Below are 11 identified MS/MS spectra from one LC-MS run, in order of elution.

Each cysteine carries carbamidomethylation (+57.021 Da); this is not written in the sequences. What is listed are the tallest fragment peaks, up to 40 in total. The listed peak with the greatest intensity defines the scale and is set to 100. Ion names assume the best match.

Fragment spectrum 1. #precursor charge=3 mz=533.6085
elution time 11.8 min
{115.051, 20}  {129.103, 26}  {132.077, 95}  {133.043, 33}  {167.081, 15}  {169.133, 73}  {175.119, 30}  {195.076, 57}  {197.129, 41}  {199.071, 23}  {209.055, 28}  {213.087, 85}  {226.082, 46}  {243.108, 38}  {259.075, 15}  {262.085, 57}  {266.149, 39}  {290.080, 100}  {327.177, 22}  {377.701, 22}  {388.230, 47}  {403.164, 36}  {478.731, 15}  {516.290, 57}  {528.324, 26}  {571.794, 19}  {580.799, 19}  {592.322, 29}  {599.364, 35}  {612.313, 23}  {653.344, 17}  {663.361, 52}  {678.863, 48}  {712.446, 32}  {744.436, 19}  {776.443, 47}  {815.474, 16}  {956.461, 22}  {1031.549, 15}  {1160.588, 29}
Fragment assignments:
  744.436 y7
  815.474 y8
  1031.549 y10
  1160.588 y11
  580.799 y11^2+
  678.863 y13^2+
  243.108 b2
  129.103 y1-H2O
  571.794 y11-H2O^2+
  226.082 b2-NH3
Candidate peptides:
1. NQPVETDAAQQAAKK, probability 90%
Modified residues: none
Calculated mass: 1597.8060 Da
Species: Caulobacter vibrioides
Measured neutral mass: 1597.804 Da
Order not shown by the fragments: N1-Q2, P3-V4, T6-D7, A9-K15
Looks chimeric with: CELAAAM[Oxidation]KR (2+), giving y1 175.119, b2 290.080, b3 403.164, y5 592.322, y6 663.361, y7 776.443

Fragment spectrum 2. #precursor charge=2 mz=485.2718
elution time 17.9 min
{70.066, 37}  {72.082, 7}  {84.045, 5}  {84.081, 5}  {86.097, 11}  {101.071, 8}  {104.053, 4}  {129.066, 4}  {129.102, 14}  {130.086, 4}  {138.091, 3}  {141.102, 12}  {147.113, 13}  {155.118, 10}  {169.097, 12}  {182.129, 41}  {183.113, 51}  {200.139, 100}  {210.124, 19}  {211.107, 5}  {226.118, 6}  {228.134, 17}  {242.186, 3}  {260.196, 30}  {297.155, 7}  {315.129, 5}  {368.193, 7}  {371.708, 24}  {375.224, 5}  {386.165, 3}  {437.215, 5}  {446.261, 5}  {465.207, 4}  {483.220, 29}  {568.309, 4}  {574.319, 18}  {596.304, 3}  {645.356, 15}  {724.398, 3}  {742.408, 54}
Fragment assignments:
  147.113 y1
  260.196 y2
  375.224 y3
  446.261 y4
  574.319 y6
  645.356 y7
  742.408 y8
  371.708 y8^2+
  228.134 b2
  129.102 y1-H2O
  130.086 y1-NH3
  242.186 y2-H2O
  724.398 y8-H2O
  210.124 b2-H2O
  211.107 b2-NH3
  101.071 a1
  200.139 a2
  129.066 internal-AG
  141.102 internal-PA-CO
  169.097 internal-PA
  226.118 internal-PAG
  297.155 internal-PAGA
  315.129 internal-GAAD
  368.193 internal-PAGAA
  483.220 internal-PAGAAD
  70.066 P immonium
  72.082 V immonium
  84.045 Q-NH3 immonium
  84.081 K-NH3 immonium
  86.097 L/I immonium
Candidate peptides:
1. QVPAGAADLK, probability 99%
Modified residues: none
Calculated mass: 968.5291 Da
Species: Caulobacter vibrioides
Measured neutral mass: 968.529 Da
Order not shown by the fragments: Q1-V2, G5-A6

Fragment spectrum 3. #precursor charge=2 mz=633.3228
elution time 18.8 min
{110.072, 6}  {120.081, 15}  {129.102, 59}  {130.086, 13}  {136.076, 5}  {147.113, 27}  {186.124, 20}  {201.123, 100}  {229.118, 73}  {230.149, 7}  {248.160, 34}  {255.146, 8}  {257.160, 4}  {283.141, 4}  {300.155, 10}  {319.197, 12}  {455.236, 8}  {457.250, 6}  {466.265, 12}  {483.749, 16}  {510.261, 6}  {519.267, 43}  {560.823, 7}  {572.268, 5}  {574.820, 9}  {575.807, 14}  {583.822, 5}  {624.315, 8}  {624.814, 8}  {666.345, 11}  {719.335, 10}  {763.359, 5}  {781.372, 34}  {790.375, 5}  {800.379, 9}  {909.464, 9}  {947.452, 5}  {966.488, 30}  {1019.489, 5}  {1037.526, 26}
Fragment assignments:
  147.113 y1
  248.160 y2
  319.197 y3
  466.265 y4
  666.345 y6
  781.372 y7
  909.464 y8
  455.236 y8^2+
  966.488 y9
  483.749 y9^2+
  1037.526 y10
  519.267 y10^2+
  575.807 y11^2+
  229.118 b2
  300.155 b3
  800.379 b8
  947.452 b9
  129.102 y1-H2O
  130.086 y1-NH3
  230.149 y2-H2O
  763.359 y7-H2O
  510.261 y10-H2O^2+
  201.123 a2
  624.315 prec-H2O^2+
  624.814 prec-NH3^2+
  186.124 internal-GK
  257.160 internal-AGK
  120.081 F immonium
Candidate peptides:
1. DLAGKDAEFATK, probability 99%
Modified residues: none
Calculated mass: 1264.6299 Da
Species: Caulobacter vibrioides
Measured neutral mass: 1264.631 Da
Order not shown by the fragments: A7-E8

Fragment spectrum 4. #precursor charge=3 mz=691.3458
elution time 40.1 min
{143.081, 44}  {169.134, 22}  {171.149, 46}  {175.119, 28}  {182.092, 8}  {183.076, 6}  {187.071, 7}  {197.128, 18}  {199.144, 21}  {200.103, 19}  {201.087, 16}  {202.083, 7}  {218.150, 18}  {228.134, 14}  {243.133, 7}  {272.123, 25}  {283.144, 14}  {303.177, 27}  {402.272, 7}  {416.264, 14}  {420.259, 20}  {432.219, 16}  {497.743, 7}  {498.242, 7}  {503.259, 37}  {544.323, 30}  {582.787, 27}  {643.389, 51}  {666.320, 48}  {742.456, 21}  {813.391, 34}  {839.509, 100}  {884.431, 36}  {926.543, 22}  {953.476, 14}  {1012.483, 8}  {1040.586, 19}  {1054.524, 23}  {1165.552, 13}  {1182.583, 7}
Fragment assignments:
  175.119 y1
  416.264 y3
  544.323 y4
  643.389 y5
  742.456 y6
  839.509 y7
  420.259 y7^2+
  926.543 y8
  1040.586 y9
  272.123 internal-DVG
Candidate peptides:
1. GSTGEDVGESLNSPVVQQLR, probability 90%
Modified residues: none
Calculated mass: 2071.0182 Da
Species: Caulobacter vibrioides
Measured neutral mass: 2071.016 Da
Order not shown by the fragments: G1-L11, Q18-L19

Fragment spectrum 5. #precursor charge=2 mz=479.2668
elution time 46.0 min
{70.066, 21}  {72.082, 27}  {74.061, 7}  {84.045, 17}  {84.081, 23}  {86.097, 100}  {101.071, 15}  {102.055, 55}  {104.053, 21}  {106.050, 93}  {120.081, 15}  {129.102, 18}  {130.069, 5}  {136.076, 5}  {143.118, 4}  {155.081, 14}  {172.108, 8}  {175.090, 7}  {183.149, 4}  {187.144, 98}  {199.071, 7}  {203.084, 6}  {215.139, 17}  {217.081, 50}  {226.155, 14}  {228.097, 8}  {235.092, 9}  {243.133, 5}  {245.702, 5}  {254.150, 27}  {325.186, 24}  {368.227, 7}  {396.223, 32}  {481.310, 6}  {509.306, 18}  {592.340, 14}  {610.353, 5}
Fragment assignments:
  106.050 y1
  235.092 y2
  215.139 b2
  610.353 b7
  217.081 y2-H2O
  592.340 b7-H2O
  74.061 a1
  187.144 a2
  155.081 internal-PG
  243.133 internal-LE
  254.150 internal-PGV
  325.186 internal-PGVA
  396.223 internal-PGVAA
  509.306 internal-PGVAAL
  70.066 P immonium
  72.082 V immonium
  84.045 E-H2O immonium
  86.097 L/I immonium
  102.055 E immonium
Candidate peptides:
1. TLPGVAALES, probability 90%
Modified residues: none
Calculated mass: 956.5179 Da
Species: Caulobacter vibrioides
Measured neutral mass: 956.519 Da
Order not shown by the fragments: T1-L2, P3-A7

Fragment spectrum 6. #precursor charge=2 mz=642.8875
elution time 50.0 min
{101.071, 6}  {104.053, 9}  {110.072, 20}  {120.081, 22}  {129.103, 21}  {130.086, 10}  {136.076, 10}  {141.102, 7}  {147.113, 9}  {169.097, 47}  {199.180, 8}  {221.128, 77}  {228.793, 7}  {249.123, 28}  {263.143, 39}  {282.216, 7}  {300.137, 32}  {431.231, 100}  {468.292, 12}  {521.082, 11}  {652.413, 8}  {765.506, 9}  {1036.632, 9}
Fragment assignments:
  147.113 y1
  468.292 y4
  652.413 y6
  765.506 y7
  249.123 b2
  129.103 y1-H2O
  130.086 y1-NH3
  221.128 a2
  110.072 H immonium
  120.081 F immonium
Candidate peptides:
1. TFTGLLLAHAIK, probability 90%
Modified residues: none
Calculated mass: 1283.7602 Da
Species: Caulobacter vibrioides
Measured neutral mass: 1283.760 Da
Order not shown by the fragments: T1-F2, T3-L5, L7-A8, H9-I11

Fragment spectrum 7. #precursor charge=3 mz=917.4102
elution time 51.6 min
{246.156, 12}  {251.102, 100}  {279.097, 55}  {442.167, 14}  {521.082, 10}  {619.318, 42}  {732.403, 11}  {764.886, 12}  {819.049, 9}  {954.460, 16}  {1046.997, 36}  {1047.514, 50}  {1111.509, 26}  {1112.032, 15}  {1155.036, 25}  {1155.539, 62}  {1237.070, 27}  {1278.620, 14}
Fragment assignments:
  246.156 y2
  619.318 y5
  732.403 y6
  1278.620 y10
  764.886 y12^2+
  954.460 y15^2+
  1046.997 y17^2+
  1111.509 y18^2+
  1155.036 y19^2+
  279.097 b2
  251.102 a2
  1155.539 y19^2+ 13C
Candidate peptides:
1. DYYSEGQFMTHLCKEEIPFEAR, probability 90%
Modified residues: only the fixed ones
Calculated mass: 2749.2152 Da
Species: Caulobacter vibrioides
Measured neutral mass: 2749.209 Da
Order not shown by the fragments: D1-Y2, G6-Q7, F8-T10, H11-L12, C13-E16, P18-E20, A21-R22

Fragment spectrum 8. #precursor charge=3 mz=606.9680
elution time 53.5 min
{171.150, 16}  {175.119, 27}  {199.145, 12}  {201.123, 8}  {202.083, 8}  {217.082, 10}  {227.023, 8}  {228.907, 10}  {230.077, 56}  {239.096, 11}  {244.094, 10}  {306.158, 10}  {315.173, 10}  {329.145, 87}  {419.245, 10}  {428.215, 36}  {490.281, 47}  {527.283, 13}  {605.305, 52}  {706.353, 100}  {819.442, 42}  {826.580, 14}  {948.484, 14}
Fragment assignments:
  175.119 y1
  306.158 y2
  419.245 y3
  490.281 y4
  605.305 y5
  706.353 y6
  819.442 y7
  948.484 y8
  230.077 b2
  329.145 b3
  428.215 b4
  527.283 b5
  202.083 a2
  171.150 internal-VV-CO
  199.145 internal-VV
  201.123 internal-VT
  217.082 internal-TD
  244.094 internal-DQ
Candidate peptides:
1. NDVVVTDQELTDAIMR, probability 99%
Modified residues: none
Calculated mass: 1817.8829 Da
Species: Caulobacter vibrioides
Measured neutral mass: 1817.882 Da
Order not shown by the fragments: N1-D2, T6-Q8

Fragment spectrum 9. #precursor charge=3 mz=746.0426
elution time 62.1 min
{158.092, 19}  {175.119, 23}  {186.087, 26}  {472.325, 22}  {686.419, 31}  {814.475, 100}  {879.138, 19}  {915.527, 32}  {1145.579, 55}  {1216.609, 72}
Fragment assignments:
  175.119 y1
  472.325 y4
  686.419 y6
  814.475 y8
  915.527 y9
  1145.579 y11
  1216.609 y12
  186.087 b2
  158.092 a2
Candidate peptides:
1. NASATAVEYLADDTGADVALLR, probability 90%
Modified residues: none
Calculated mass: 2235.1019 Da
Species: Caulobacter vibrioides
Measured neutral mass: 2235.106 Da
Order not shown by the fragments: N1-A2, S3-L10, G15-A16, D17-V18, A19-L21

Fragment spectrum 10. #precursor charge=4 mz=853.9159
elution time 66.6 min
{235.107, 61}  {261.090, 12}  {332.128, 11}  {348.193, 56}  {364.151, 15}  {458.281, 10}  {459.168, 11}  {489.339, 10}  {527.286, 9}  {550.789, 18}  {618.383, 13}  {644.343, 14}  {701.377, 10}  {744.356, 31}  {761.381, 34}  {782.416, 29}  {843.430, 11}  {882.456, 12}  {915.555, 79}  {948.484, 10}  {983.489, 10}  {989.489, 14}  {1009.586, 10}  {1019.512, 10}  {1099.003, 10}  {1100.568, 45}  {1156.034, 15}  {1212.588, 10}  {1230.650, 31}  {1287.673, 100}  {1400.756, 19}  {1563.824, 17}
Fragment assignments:
  489.339 y4
  618.383 y5
  915.555 y8
  458.281 y8^2+
  1230.650 y11
  1287.673 y12
  644.343 y12^2+
  1400.756 y13
  1563.824 y14
  782.416 y14^2+
  882.456 y16^2+
  983.489 y18^2+
  1156.034 y21^2+
  1212.588 y22^2+
  235.107 b2
  348.193 b3
  761.381 b7
  989.489 b9
  744.356 b7-NH3
  843.430 b8-NH3
  261.090 internal-ME
  332.128 internal-AME
  364.151 internal-EAY
  459.168 internal-LDDD
Candidate peptides:
1. AYLVENAVELDDDAMEAYLGGEEPSIETIKK, probability 90%
Modified residues: none
Calculated mass: 3411.6279 Da
Species: Caulobacter vibrioides
Measured neutral mass: 3411.634 Da
Order not shown by the fragments: A1-Y2, V4-A7, V8-E9, A14-M15, E16-A17, G21-E23, P24-I26, T28-K31

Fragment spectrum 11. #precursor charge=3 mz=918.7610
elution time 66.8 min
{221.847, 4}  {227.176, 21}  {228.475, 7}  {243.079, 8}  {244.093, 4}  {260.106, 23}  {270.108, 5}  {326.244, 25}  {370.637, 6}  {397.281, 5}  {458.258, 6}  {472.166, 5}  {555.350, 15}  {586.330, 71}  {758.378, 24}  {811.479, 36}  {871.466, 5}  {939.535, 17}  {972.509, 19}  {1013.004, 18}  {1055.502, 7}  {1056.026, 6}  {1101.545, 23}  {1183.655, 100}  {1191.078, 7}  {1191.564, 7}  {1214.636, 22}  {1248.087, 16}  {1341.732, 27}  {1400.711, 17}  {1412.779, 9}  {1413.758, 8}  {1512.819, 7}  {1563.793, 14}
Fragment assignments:
  586.330 y5
  758.378 y7
  871.466 y8
  972.509 y9
  1101.545 y10
  1214.636 y11
  1400.711 y12
  1056.026 y18^2+
  1248.087 y22^2+
  260.106 b2
  243.079 b2-NH3
  244.093 internal-QD
  270.108 internal-DGP
Candidate peptides:
1. MQDGPDSPSYLYWLETIGDPAKDR, probability 90%
Modified residues: none
Calculated mass: 2753.2643 Da
Species: Caulobacter vibrioides
Measured neutral mass: 2753.261 Da
Order not shown by the fragments: M1-Q2, D3-D6, S7-Y12, G18-D19, P20-R24
Looks chimeric with: LLVVAGTPFGAPGAANLLR (2+), giving b2 227.176, b3 326.244, y8 811.479, y10 939.535, y12 1183.655, y14 1341.732

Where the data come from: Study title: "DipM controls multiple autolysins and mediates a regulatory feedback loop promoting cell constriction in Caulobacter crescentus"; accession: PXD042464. Material from Caulobacter vibrioides was analysed. Experimental condition: strain: NA1000 derivative; material: cells; extract: anti-FLAG co-immunoprecipitation after formaldehyde crosslinking. Protease used: trypsin. Mass spectrometer Q Exactive Plus, fragmentation HCD.